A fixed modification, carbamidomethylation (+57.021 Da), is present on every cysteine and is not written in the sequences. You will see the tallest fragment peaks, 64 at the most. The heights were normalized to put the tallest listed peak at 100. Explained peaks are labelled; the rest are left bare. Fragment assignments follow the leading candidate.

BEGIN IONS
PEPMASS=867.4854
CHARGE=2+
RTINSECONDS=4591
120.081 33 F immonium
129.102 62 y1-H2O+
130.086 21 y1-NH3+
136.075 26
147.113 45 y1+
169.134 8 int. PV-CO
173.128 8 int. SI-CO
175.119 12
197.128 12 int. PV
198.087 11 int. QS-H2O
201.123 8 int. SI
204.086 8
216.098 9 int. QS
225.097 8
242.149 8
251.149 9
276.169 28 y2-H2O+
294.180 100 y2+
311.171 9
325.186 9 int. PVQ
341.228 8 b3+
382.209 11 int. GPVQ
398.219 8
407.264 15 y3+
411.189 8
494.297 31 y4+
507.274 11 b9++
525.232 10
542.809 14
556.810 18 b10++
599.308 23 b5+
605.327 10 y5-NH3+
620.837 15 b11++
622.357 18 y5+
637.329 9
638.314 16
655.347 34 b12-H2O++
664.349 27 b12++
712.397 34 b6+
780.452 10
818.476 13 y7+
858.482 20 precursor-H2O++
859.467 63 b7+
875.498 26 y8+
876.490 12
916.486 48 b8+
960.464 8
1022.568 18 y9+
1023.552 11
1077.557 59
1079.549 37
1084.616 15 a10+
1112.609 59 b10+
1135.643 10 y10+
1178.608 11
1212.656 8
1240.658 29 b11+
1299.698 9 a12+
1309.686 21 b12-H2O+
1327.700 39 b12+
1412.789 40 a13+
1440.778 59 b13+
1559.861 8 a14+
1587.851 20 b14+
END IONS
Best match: IAREEIFGPVQSIFK (confidence 0.99)
PTMs: none
Matched intensity: 79%
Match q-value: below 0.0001
Protein's organism: Nasonia vitripennis
Measured neutral mass: 1732.956 Da
Order not fixed by the main ion series: I1-R3

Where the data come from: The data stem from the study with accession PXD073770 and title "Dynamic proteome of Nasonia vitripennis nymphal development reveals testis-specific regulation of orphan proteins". organism=Nasonia vitripennis. Digestion protease: trypsin. The data come from Q Exactive HF.